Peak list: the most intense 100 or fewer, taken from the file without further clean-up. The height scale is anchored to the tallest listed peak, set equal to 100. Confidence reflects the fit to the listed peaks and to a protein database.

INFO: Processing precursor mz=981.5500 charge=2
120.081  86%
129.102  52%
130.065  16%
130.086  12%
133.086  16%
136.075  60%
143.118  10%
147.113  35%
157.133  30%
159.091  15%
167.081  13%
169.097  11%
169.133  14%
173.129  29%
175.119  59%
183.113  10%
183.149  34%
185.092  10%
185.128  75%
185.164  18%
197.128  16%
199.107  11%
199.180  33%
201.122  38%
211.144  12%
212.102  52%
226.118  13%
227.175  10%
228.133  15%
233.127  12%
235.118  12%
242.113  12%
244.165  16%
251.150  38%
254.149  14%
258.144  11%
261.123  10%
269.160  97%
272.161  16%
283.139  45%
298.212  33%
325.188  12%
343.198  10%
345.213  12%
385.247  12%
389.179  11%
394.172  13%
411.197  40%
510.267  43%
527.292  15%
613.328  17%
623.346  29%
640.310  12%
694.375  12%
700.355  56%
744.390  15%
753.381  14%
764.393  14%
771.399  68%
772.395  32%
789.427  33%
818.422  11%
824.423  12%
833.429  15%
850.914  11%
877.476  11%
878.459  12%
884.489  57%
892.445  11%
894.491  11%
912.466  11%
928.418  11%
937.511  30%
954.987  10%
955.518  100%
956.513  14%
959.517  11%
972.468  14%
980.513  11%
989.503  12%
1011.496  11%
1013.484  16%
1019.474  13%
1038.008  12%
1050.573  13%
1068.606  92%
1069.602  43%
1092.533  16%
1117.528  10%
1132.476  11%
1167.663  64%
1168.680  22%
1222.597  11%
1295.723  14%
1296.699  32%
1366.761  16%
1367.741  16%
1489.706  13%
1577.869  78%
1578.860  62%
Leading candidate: LALSPNAQVLALASGSSIHL
Assignment confidence: near certain
Modifications: none
Formula: C87H148N24O27
Error: -4.7 ppm
Intensity explained: 51%
From protein: Transducin beta-like protein 2 (TBL2, Q9Y4P3)
Position in protein: 337-356
Taxon: Homo sapiens
Measured neutral mass: 1961.085 Da
Residues whose order the peaks leave open: L1-A2, P5-N6, G15-I18, H19-L20
Annotation: {"269.160": "y2", "613.328": "y6", "700.355": "y7", "771.399": "y8", "884.489": "y9", "955.518": "y10", "1068.606": "y11", "1167.663": "y12", "1295.723": "y13", "1366.761": "y14", "1577.869": "y16", "789.427": "y16++", "185.128": "b2", "298.212": "b3", "385.247": "b4", "894.491": "b9", "251.150": "y2-H2O", "753.381": "y8-H2O", "937.511": "y10-H2O", "1050.573": "y11-H2O", "824.423": "y17-NH3++", "877.476": "b9-NH3", "157.133": "a2", "254.149": "internal-ALS-H2O", "272.161": "internal-ALS", "283.139": "internal-PNA", "343.198": "internal-ALAS", "411.197": "internal-PNAQ", "510.267": "internal-PNAQV", "623.346": "internal-PNAQVL", "956.513": "y10 iso1", "1069.602": "y11 iso1", "1578.860": "y16 iso1"}

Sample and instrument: The biological material was derived from Homo sapiens. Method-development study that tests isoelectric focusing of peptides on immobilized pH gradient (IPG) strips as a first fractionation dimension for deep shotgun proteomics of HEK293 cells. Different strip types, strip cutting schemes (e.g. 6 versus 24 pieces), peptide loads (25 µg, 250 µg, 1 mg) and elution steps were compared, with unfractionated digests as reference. Sample conditions: run type: fraction series; strain: HEK293; material: cells; dose: 250 µg peptide; fraction: 06. How were the ions fragmented? By HCD.